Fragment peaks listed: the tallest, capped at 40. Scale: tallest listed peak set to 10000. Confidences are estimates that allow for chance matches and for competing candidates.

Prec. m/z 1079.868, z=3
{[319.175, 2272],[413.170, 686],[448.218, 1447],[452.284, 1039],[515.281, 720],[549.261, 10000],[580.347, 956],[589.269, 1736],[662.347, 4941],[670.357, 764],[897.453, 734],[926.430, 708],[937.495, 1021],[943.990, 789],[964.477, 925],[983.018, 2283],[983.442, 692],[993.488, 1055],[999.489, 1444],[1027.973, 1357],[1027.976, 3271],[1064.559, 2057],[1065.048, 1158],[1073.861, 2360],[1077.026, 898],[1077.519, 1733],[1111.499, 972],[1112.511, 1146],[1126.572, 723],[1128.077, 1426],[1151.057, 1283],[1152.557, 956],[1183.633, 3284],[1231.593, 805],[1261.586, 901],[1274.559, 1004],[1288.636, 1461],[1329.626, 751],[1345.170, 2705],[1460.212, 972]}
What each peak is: {"319.175": "y3 +GSR", "448.218": "y4 +E", "549.261": "y5 +T", "662.347": "y6 +I", "926.430": "y8 +C[Trioxidation]L", "983.442": "y9 +G", "1111.499": "y11 +GA", "1274.559": "y12 +Y", "1027.976": "y19^2", "1077.519": "y20^2 +V", "1151.057": "y21^2 +F", "1329.626": "y24^2 +DLE", "999.489": "y27^3 +PLQ", "452.284": "b5", "580.347": "b6 +Q", "937.495": "b9 +DLE", "1183.633": "b11 +FV", "897.453": "b16^2", "1128.077": "b21^2", "1288.636": "b24^2 +GC[Trioxidation]L", "1345.170": "b25^2 +I", "1460.212": "b27^2 +TE", "1073.861": "precursor-18^3", "1112.511": "y11+i"}
Candidate peptides:
- AGLPLQDLEFVQFHPTGIYGAGC[Trioxidation]LITEGSR: 40%
Observed mass: 3236.582 Da

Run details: The biological material was derived from Arabidopsis thaliana. The sample: extract: IgG bead affinity purification, in-gel tryptic digest. Enzyme used for proteolysis: trypsin. Mass spectrometer used: maXis.